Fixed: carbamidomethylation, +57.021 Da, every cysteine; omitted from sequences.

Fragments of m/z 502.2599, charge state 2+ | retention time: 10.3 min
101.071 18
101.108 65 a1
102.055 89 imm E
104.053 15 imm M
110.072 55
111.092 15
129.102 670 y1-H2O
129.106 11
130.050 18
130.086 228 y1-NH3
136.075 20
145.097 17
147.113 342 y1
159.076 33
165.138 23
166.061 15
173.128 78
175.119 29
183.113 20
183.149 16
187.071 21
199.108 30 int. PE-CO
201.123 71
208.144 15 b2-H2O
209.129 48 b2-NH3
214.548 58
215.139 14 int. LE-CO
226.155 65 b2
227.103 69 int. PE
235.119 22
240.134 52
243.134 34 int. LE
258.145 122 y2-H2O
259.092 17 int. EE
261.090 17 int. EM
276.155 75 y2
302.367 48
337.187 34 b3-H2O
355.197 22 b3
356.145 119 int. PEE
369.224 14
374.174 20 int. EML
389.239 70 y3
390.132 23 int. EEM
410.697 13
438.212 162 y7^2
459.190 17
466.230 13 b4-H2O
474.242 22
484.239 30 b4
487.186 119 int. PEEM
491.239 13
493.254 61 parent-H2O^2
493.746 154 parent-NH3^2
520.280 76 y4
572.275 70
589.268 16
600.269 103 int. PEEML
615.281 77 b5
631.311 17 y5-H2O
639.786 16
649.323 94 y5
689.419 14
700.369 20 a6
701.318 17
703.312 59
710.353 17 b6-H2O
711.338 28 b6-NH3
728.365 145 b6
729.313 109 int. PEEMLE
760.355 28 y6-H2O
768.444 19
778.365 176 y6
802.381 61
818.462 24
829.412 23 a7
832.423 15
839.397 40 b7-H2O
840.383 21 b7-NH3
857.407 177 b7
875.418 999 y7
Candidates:
#1 KPEEMLEK | near certain, 99%
PTMs: none
Elemental formula: C43H74N10O15S
Monoisotopic mass: 1002.5056 Da
Precursor neutral mass: 1002.505 Da
Stretches of unproven order: none

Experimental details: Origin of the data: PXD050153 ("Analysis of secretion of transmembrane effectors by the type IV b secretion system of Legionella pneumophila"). The analysed material came from Legionella pneumophila. Digestion protease: trypsin. The fragmentation method was HCD, and the measurements were made on Q Exactive.